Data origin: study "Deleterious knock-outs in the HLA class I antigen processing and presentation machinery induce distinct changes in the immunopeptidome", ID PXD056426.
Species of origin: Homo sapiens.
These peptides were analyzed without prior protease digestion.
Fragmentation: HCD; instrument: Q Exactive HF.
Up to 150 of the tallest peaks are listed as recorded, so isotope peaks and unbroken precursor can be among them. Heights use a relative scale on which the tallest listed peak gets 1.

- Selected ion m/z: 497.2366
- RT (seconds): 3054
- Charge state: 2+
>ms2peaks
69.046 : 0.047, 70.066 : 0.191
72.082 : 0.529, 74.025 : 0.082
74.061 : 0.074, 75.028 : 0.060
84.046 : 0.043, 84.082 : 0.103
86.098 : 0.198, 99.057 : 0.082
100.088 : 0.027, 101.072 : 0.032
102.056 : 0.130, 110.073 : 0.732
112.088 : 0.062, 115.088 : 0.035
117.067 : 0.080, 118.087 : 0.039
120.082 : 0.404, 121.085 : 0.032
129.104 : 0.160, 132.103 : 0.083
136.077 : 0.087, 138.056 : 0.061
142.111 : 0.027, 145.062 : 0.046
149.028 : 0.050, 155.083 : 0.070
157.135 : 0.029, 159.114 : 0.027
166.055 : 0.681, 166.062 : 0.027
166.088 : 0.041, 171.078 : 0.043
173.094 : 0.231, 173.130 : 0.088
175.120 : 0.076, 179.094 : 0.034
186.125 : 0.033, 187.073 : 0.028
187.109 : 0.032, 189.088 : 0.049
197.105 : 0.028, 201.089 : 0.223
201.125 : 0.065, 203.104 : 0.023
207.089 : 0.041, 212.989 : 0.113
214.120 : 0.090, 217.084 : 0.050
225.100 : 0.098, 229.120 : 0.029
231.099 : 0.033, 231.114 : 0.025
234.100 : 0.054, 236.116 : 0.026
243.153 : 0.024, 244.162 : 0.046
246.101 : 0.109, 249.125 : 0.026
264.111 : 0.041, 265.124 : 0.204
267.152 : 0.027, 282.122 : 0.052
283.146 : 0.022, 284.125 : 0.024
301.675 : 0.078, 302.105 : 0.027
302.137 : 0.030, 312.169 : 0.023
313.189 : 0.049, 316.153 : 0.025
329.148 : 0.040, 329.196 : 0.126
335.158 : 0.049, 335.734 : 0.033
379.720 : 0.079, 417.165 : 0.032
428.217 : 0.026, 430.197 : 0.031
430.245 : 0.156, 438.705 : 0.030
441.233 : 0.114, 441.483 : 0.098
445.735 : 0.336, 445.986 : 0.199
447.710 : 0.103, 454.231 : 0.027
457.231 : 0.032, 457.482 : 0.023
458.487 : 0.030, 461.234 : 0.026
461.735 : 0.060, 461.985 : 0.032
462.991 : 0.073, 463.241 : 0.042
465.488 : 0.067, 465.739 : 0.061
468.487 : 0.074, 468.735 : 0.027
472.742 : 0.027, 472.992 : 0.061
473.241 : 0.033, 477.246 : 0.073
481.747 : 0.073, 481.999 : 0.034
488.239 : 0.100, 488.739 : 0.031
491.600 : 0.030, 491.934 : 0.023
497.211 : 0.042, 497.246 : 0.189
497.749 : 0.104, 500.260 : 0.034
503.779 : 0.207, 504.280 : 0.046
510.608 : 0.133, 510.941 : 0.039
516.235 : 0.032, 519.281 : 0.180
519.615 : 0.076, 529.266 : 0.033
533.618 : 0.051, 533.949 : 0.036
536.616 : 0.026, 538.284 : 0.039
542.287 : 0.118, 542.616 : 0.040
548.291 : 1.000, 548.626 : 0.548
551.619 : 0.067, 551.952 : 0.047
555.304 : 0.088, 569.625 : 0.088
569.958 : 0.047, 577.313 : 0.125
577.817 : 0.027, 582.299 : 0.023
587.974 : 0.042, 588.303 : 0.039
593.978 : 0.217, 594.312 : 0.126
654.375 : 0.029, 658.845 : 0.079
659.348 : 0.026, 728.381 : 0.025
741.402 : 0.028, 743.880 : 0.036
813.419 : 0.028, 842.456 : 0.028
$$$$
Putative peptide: AETDVNVVM(+15.99) (confidence 0.98)
Modifications: oxidation on M9 | Monoisotopic mass: 992.4485 Da | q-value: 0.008 | Protein match: Nuclear envelope integral membrane protein 1 (NEMP1, O14524) | Residues: 43-51 | Organism: Homo sapiens | Precursor neutral mass: 992.459 Da
Fragment annotation: immonium V at 72.082, immonium T at 74.061, immonium E-H2O at 84.046, immonium E at 102.056, y1 at 166.055, a2 at 173.094, b2 at 201.089, y2-CH4SO at 201.125, y2 at 265.124, b3-H2O at 284.125, b3 at 302.137, b4 at 417.165, a5 at 488.239, b5 at 516.235, y5 at 577.313